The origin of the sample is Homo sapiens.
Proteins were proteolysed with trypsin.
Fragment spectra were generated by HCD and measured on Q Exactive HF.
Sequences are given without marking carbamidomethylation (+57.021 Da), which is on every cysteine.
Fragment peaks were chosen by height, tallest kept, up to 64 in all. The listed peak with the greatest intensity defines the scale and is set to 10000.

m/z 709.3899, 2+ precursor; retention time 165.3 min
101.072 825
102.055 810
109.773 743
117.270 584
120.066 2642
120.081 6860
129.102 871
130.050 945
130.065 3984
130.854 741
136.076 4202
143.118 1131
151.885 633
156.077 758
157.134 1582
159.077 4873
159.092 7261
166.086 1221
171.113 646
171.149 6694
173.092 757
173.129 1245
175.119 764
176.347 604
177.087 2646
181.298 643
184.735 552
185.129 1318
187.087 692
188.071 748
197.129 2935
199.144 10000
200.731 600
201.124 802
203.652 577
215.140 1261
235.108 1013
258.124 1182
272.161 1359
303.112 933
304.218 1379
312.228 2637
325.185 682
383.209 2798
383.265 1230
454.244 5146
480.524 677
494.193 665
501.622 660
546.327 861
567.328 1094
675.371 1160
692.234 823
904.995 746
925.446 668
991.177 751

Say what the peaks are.
120.066 (y1 +T) | 177.087 (y2 +G) | 199.144 (b2 +VV) | 312.228 (b3 +L) | 383.265 (b4 +A) | 546.327 (b5 +Y) | 675.371 (b6 +E) | 102.055 (y1-H2O) | 159.077 (y2-H2O) | 272.161 (y3-H2O) | 171.149 (a2) | 143.118 (IG-CO internal) | 157.134 (LA-CO internal) | 171.113 (IG internal) | 185.129 (LA internal) | 197.129 (PV internal) | 235.108 (AY internal) | 258.124 (WA internal) | 383.209 (PVW internal) | 454.244 (PVWA internal) | 567.328 (PVWAI internal) | 136.076 (Imm-Y) | 159.092 (Imm-W)

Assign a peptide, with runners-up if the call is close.
* VVLAYEPVWAIGT 99%

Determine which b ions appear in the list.
b2, b3, b4, b5 and b6.

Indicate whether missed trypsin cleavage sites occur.
None.

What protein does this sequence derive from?
Triosephosphate isomerase (TPI1, P60174), residues 161 to 173.